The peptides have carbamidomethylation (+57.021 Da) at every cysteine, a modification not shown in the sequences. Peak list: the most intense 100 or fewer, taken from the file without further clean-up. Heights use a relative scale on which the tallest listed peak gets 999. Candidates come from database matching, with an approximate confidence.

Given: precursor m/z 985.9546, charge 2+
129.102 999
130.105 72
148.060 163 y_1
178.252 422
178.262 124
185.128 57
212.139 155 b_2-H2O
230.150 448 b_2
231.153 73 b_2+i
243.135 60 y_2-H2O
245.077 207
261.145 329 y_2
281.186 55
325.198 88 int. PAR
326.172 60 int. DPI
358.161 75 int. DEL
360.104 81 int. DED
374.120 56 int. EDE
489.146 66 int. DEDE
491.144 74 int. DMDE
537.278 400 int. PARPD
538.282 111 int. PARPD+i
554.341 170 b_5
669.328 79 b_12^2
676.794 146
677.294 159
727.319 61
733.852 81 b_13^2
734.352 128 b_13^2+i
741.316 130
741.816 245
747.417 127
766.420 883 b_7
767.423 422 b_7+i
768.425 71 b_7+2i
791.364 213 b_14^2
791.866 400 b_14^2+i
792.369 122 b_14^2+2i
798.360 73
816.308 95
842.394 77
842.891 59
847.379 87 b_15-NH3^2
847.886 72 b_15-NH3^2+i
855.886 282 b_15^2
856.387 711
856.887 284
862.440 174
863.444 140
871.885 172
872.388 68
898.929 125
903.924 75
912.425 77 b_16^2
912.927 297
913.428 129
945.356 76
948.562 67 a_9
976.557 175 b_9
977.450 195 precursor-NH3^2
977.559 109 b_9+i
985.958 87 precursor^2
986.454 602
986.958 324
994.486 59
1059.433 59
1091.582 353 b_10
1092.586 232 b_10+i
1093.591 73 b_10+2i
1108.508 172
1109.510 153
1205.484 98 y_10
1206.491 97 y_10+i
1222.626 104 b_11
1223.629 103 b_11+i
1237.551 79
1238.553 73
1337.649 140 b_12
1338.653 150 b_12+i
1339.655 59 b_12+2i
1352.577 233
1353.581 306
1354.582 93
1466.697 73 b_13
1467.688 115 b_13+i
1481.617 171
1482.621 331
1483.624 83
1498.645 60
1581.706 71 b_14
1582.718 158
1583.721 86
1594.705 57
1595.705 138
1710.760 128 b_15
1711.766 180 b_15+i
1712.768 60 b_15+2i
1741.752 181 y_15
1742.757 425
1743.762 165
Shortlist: {"TKPARPDPIDMDEDELE": "99%"}
Mods: none
Molecular formula: C82H131N21O33S
Monoisotopic mass: 1969.8939 Da
Precursor mass error: +0.4 ppm
Matched intensity: 47%
Protein's organism: Homo sapiens
Precursor neutral mass: 1969.895 Da
Order not shown by the fragments: T1-K2, P3-R5, P6-D7, P8-I9

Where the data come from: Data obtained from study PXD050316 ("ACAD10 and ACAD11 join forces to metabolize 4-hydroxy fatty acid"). Sampled organism(s): Homo sapiens. Proteolysis was carried out with Glu-C. Instrument: Orbitrap Fusion Lumos (fragmentation by HCD).